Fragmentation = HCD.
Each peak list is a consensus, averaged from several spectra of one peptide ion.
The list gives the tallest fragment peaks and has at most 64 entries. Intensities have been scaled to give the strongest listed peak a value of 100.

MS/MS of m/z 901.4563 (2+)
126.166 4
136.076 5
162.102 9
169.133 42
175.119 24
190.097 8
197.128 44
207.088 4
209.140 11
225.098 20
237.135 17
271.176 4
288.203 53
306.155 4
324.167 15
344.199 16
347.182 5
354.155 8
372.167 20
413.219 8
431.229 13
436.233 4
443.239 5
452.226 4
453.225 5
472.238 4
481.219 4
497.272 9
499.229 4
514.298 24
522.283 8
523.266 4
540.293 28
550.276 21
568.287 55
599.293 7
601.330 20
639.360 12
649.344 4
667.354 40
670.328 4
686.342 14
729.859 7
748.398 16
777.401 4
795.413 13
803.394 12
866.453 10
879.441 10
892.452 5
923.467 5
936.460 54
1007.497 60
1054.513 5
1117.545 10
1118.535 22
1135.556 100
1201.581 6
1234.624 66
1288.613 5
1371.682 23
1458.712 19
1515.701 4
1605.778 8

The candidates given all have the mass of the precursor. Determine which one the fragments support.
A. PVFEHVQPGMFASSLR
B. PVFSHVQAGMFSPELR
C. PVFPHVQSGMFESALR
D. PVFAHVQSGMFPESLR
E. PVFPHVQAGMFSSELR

Candidate B.

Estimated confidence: firm
Fragment ions: 175.119: y(1), 288.203: y(2), 514.298: y(4), 601.330: y(5), 748.398: y(6), 879.441: y(7), 936.460: y(8), 1007.497: y(9), 1135.556: y(10), 1234.624: y(11), 1371.682: y(12), 686.342: y(12) 2+, 1458.712: y(13), 729.859: y(13) 2+, 1605.778: y(14), 803.394: y(14) 2+, 197.128: b(2), 344.199: b(3), 431.229: b(4), 568.287: b(5), 667.354: b(6), 795.413: b(7), 866.453: b(8), 923.467: b(9), 1054.513: b(10), 1201.581: b(11), 1288.613: b(12), 271.176: y(2)-NH3, 497.272: y(4)-NH3, 1117.545: y(10)-H2O, 1118.535: y(10)-NH3, 413.219: b(4)-H2O, 550.276: b(5)-H2O, 649.344: b(6)-H2O, 777.401: b(7)-H2O, 169.133: a(2), 540.293: a(5), 639.360: a(6), 892.452: precursor-H2O 2+, 207.088: internal SH-H2O, 209.140: internal HV-CO, 225.098: internal SH, 237.135: internal HV, 306.155: internal SHV-H2O, 324.167: internal SHV, 354.155: internal FSH-H2O, 372.167: internal FSH, 436.233: internal HVQA, 452.226: internal SHVQ